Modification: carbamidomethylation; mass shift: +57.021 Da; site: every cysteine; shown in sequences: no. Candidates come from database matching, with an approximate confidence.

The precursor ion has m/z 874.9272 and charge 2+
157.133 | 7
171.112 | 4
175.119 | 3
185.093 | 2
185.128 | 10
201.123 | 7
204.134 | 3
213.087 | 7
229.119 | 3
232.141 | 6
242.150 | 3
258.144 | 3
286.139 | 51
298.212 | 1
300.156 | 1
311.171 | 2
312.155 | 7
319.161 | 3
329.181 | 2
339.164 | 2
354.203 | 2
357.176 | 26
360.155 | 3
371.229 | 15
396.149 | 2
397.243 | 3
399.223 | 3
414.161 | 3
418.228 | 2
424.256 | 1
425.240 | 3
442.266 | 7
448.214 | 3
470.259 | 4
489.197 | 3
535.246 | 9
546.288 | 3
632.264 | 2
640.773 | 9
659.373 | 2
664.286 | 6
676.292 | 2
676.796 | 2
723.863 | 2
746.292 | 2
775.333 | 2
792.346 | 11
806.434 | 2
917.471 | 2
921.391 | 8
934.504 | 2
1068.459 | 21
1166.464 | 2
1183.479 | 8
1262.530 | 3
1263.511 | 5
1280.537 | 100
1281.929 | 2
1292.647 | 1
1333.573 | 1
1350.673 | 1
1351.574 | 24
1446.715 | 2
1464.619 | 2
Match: TSNPGGSDVQFLQVDGK (0.90)
Elemental formula: C74H117N21O28; Calculated mass: 1747.8377 Da; Bond coverage: 9 of 16; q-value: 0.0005; Species: Cupriavidus metallidurans; Residues whose order the peaks leave open: T1-N3, P4-G5, G6-V9, G16-K17
Ion assignments:
157.133 | 7 (none)
171.112 | 4 (none)
175.119 | 3 (none)
185.093 | 2 (none)
185.128 | 10 (none)
201.123 | 7 (none)
204.134 | 3 (y2)
213.087 | 7 (none)
229.119 | 3 (none)
232.141 | 6 (none)
242.150 | 3 (none)
258.144 | 3 (none)
286.139 | 51 (none)
298.212 | 1 (none)
300.156 | 1 (none)
311.171 | 2 (none)
312.155 | 7 (none)
319.161 | 3 (y3)
329.181 | 2 (none)
339.164 | 2 (none)
354.203 | 2 (none)
357.176 | 26 (none)
360.155 | 3 (none)
371.229 | 15 (none)
396.149 | 2 (none)
397.243 | 3 (none)
399.223 | 3 (none)
414.161 | 3 (none)
418.228 | 2 (y4)
424.256 | 1 (none)
425.240 | 3 (none)
442.266 | 7 (none)
448.214 | 3 (none)
470.259 | 4 (none)
489.197 | 3 (none)
535.246 | 9 (none)
546.288 | 3 (y5)
632.264 | 2 (none)
640.773 | 9 (none)
659.373 | 2 (y6)
664.286 | 6 (none)
676.292 | 2 (none)
676.796 | 2 (none)
723.863 | 2 (y14++)
746.292 | 2 (none)
775.333 | 2 (none)
792.346 | 11 (none)
806.434 | 2 (y7)
917.471 | 2 (y8-NH3)
921.391 | 8 (none)
934.504 | 2 (y8)
1068.459 | 21 (none)
1166.464 | 2 (none)
1183.479 | 8 (none)
1262.530 | 3 (none)
1263.511 | 5 (none)
1280.537 | 100 (none)
1281.929 | 2 (none)
1292.647 | 1 (y12)
1333.573 | 1 (none)
1350.673 | 1 (none)
1351.574 | 24 (none)
1446.715 | 2 (y14)
1464.619 | 2 (none)

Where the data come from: Species sampled: Cupriavidus metallidurans CH34. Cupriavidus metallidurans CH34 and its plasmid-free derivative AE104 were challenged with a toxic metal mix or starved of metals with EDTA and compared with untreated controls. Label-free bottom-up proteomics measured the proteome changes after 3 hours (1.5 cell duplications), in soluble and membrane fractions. Sample conditions: medium: Tris-buffered mineral salt medium with sodium gluconate. Digestion was done with trypsin. The instrument was Orbitrap Exploris 480, and the fragmentation method was HCD.